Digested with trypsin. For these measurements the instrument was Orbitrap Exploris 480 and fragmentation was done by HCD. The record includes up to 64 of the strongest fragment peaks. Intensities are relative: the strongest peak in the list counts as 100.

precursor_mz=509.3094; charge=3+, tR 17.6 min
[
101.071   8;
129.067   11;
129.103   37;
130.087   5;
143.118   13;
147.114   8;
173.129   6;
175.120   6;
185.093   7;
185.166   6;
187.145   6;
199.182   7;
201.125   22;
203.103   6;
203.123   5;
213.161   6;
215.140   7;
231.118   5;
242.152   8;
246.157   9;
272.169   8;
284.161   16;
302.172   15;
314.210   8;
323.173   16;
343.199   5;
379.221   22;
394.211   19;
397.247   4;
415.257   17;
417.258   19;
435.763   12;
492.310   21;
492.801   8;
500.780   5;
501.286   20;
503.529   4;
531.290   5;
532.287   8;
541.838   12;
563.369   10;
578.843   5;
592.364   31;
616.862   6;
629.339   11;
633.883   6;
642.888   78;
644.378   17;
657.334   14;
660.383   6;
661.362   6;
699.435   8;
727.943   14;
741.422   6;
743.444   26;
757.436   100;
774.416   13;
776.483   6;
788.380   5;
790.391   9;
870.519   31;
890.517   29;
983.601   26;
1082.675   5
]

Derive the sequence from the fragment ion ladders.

Taking the precursor at m/z 509.3094 with its charge of 3+, we get a neutral mass of 1524.906 Da.

With water plus a proton (19.018) as the starting point, the y ladder from the C-terminus reads:
y1 147.114: +128.096 = K
y3 417.258: +270.144 = a gap that fits N + R (order open)
y4 532.287: +115.029 = D
y5 660.383: +128.096 = K
y6 757.436: +97.053 = P
y7 870.519: +113.083 = L/I
y8 983.601: +113.082 = L/I
y9 1082.675: +99.074 = V
The gap from the last y ion to the whole peptide (MH+) is 443.24, which corresponds to an unresolved gap

Beginning at a proton (1.007), read the b ions from the N-terminus:
b? 129.067: +128.060 = a gap that fits Q, or A + G (order open)
b? 242.152: +113.085 = L/I
b? 343.199: +101.047 = T

b 343.199 plus y 1082.675 differs from the neutral mass plus two protons by 101.05 = T

Result: [128.060]LTTVLLPKD[270.144]K, incomplete where a mass is shown. I and L are not distinguished.

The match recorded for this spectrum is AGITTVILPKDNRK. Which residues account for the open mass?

AG accounts for the 128.060 gap (calc. 128.059).
NR accounts for the 270.144 gap (calc. 270.144).
Total: 1524.899 Da calculated, 1524.906 Da from the precursor.

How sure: 99%
What each peak is:
m/z 147.114: y1+
m/z 417.258: y3+
m/z 532.287: y4+
m/z 660.383: y5+
m/z 757.436: y6+
m/z 379.221: y6++
m/z 870.519: y7+
m/z 435.763: y7++
m/z 983.601: y8+
m/z 492.310: y8++
m/z 1082.675: y9+
m/z 541.838: y9++
m/z 592.364: y10++
m/z 642.888: y11++
m/z 699.435: y12++
m/z 727.943: y13++
m/z 129.067: b2+
m/z 242.152: b3+
m/z 343.199: b4+
m/z 129.103: y1-H2O+
m/z 130.087: y1-NH3+
m/z 633.883: y11-H2O++
m/z 101.071: a2+
m/z 173.129: internal TV-CO
m/z 185.093: internal TT-H2O
m/z 185.166: internal VI-CO
m/z 187.145: internal IT-CO
m/z 201.125: internal TV
m/z 203.103: internal TT
m/z 213.161: internal VI
m/z 215.140: internal IT
m/z 284.161: internal TTV-H2O
m/z 302.172: internal TTV
m/z 314.210: internal TVI
m/z 415.257: internal ITTV
Probably mixed in: KFVIEQVR [z=2] - y1+ 175.120, y4+ 531.290, y5+ 644.378, y6+ 743.444, y7+ 890.517